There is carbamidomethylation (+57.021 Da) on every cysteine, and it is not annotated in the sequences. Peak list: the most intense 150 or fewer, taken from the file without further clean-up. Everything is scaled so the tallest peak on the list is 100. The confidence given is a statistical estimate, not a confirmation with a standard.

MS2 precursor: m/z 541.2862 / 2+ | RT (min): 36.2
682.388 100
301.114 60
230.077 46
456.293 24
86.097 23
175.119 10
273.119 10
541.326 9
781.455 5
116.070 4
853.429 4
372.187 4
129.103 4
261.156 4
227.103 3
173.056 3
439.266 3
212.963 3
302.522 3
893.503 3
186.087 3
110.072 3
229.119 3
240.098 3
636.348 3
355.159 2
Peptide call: DGGAVPEPALR
Posterior probability: 99%
Modifications: none
Chemical formula: C46H76N14O16
Calculated monoisotopic mass: 1080.5564 Da
Mass error: +1.4 ppm
Share of listed intensity explained: 85%
Precursor neutral mass: 1080.558 Da
Fragment annotation:
86.097  L/I immonium
173.056  b2
175.119  y1
186.087  int GGA
227.103  int PE
230.077  b3
273.119  a4
301.114  b4
439.266  y4-NH3
456.293  y4
682.388  y6
781.455  y7

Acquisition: The material is from Microbacterium sp. Experimental condition: strain: HG3. Proteolysis was carried out with trypsin. The instrument used was Q Exactive HF.